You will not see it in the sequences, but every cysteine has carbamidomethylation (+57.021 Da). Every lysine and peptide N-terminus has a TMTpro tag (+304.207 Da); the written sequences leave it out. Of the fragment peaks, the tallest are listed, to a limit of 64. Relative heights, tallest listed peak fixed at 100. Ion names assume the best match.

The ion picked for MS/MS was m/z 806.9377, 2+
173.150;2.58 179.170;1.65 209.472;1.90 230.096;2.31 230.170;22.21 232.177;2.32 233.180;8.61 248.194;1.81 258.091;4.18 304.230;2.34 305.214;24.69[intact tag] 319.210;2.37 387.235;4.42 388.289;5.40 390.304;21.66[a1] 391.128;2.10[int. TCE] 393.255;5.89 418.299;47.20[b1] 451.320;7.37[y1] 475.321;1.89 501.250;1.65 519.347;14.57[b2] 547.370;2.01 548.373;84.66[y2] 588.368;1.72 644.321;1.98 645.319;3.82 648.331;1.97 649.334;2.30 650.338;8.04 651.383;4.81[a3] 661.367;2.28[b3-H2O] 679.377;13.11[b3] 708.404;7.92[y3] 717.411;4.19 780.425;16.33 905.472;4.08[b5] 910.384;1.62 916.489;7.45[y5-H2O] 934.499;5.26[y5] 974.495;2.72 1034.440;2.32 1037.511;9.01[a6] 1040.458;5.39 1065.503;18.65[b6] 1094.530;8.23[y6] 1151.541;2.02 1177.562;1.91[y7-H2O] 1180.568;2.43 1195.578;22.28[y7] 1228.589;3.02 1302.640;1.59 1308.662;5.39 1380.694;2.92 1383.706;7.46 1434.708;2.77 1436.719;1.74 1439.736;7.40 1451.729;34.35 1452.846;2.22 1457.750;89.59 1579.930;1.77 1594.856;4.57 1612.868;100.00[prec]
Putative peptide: ITCEPCPK
Assignment confidence: secure
Modified residues: only the fixed ones
Calculated mass: 1611.8610 Da
Cleavages seen: 6 of 7
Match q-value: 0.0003
Taxon: Python bivittatus
Order not shown by the fragments: E4-P5

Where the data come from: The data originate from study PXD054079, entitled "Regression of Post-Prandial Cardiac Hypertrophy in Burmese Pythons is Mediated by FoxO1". The sample material stems from Python bivittatus. The sample: material: heart ventricle tissue; mixed: pooled feeding timepoints (TMT multiplex). Digest: trypsin. Note that the instrument was Q Exactive HF-X. Fragment m/z values are singly charged equivalents where a charge could be assigned, and as recorded otherwise.